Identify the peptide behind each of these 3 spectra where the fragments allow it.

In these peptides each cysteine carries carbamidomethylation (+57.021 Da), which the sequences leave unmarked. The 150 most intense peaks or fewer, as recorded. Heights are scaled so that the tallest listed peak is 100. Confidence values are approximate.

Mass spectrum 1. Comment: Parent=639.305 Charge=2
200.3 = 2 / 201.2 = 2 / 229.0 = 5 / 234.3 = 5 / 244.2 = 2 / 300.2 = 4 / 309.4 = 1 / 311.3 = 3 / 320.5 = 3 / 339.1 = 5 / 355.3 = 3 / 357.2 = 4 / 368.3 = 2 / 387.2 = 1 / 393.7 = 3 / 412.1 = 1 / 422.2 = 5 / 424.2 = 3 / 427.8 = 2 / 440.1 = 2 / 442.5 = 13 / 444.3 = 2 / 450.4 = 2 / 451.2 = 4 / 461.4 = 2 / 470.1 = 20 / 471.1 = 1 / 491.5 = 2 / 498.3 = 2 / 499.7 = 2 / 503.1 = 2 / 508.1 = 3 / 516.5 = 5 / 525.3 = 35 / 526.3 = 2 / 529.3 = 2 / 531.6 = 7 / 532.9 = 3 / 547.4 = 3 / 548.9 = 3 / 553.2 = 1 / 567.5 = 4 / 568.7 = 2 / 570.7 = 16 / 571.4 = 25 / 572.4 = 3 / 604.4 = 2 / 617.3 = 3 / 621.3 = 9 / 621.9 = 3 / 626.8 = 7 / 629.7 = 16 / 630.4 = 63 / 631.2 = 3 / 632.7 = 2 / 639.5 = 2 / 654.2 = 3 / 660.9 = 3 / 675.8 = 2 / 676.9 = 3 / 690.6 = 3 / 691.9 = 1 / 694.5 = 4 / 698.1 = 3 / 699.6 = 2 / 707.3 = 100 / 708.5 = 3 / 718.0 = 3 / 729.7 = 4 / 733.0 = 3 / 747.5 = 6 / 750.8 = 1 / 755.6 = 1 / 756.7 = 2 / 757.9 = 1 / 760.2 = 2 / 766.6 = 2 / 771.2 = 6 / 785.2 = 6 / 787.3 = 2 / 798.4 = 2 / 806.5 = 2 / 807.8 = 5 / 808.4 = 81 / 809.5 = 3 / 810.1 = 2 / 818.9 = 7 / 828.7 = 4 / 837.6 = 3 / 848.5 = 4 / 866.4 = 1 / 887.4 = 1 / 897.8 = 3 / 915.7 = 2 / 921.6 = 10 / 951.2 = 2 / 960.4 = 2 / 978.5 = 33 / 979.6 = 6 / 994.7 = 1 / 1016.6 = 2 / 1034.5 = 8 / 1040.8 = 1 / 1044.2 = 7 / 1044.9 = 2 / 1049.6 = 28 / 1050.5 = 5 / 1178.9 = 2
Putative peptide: [+42.0106]-ADAGTPMTTGVSK
How sure: 0.30
Could also be: something unlisted 0.70
Labelled peaks: y2 234.3, y9 921.6, y10 978.5, y11 1049.6, y11^2+ 525.3, b2 229.0, b3 300.2, b4 357.2, b8 787.3, b4-H2O 339.1, b5-H2O 440.1, a2 201.2, prec-H2O^2+ 630.4, y10 isotope 979.6, y11 isotope 1050.5

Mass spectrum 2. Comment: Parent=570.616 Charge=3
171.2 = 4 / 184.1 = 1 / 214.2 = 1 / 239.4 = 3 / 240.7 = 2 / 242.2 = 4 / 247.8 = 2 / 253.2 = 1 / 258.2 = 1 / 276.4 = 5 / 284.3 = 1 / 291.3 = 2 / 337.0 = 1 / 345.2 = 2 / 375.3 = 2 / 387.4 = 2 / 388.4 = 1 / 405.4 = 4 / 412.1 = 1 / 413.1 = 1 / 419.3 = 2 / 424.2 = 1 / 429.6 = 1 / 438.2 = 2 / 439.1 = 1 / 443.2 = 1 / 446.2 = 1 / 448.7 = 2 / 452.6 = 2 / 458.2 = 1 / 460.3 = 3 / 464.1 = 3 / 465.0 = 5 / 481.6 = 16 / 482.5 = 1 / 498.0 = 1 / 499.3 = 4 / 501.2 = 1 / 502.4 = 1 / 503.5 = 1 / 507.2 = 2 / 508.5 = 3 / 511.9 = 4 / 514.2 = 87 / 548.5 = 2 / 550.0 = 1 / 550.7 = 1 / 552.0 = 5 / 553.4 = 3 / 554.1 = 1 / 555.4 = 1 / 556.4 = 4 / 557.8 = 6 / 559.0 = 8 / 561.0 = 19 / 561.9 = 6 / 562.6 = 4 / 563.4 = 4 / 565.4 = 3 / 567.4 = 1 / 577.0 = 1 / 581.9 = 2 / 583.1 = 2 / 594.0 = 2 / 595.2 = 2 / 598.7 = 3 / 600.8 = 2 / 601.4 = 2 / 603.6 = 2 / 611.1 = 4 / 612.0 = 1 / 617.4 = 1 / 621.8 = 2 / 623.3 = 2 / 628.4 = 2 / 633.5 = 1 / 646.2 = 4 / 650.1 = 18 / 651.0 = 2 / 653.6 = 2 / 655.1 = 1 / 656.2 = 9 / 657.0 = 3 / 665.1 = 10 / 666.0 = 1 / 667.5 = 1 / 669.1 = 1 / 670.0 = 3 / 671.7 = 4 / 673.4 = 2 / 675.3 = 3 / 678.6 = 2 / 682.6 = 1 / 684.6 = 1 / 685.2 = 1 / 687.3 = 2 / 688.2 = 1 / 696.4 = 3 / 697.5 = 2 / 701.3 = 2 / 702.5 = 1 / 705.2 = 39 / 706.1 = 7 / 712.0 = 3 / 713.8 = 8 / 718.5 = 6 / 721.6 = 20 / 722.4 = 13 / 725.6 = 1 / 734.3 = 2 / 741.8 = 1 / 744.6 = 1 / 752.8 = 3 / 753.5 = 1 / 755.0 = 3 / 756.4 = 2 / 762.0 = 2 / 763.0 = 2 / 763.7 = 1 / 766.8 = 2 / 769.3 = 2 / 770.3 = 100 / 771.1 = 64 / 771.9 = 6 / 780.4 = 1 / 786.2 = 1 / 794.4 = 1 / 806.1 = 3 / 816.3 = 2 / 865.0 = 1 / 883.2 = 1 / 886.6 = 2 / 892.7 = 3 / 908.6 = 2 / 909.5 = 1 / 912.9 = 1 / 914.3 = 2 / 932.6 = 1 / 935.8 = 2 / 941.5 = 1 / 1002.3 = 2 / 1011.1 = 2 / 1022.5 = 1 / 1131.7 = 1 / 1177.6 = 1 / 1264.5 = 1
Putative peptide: AVLQS[+79.9663]QVEELKEEK
How sure: 0.95
Could also be: none
Labelled peaks: y3 405.4, y10^2+ 650.1, y11^2+ 713.8, y12^2+ 770.3, y12^3+ 514.2, b2 171.2, y11-H3PO4^2+ 665.1, y12-H3PO4^2+ 721.6, y11-H2O^2+ or y11-NH3^2+ 705.2

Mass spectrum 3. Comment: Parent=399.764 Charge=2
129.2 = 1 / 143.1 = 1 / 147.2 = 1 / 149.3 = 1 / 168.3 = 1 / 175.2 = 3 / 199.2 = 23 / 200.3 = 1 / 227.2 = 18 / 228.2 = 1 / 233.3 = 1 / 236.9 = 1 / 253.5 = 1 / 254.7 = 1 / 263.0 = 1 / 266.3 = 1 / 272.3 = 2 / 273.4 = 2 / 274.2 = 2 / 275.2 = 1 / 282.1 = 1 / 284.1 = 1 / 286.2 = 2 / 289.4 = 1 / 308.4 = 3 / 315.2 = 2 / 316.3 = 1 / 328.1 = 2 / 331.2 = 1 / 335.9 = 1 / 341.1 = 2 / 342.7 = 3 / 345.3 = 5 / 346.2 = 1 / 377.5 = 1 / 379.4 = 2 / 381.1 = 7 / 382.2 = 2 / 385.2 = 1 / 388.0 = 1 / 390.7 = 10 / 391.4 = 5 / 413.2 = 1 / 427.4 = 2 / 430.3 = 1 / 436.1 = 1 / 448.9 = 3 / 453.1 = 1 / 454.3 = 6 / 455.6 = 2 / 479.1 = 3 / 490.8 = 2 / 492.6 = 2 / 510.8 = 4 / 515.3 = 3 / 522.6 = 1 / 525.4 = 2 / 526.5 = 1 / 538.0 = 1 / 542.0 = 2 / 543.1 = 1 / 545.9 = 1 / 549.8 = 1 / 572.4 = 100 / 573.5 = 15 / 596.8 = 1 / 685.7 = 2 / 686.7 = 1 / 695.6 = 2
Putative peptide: LLGGLAVR
How sure: 0.90
Could also be: none
Labelled peaks: y1 175.2, y2 274.2, y3 345.3, y5 515.3, y6 572.4, b2 227.2, b5 454.3, b6 525.4, a2 199.2, prec-H2O^2+ 390.7, b6 isotope 526.5, y6 isotope 573.5

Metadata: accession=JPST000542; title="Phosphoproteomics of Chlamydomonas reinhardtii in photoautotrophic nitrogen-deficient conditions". The study asks which phosphorylation events depend on the kinase TAR1 in Chlamydomonas reinhardtii under photoautotrophic nitrogen-deficient conditions with air containing 5% CO2. Wild type, the tar1-1 mutant and a third line (C1, probably a complemented line) were sampled at 0, 0.5 and 6 h, with four replicates each, for phosphoproteomics. Phosphopeptide-enriched digests of Chlamydomonas cells analysed by LC-MS/MS on an LTQ Orbitrap. Peptides were generated by digestion with trypsin. Source instrument: LTQ Orbitrap. Fragment m/z values are accurate only to about 0.5.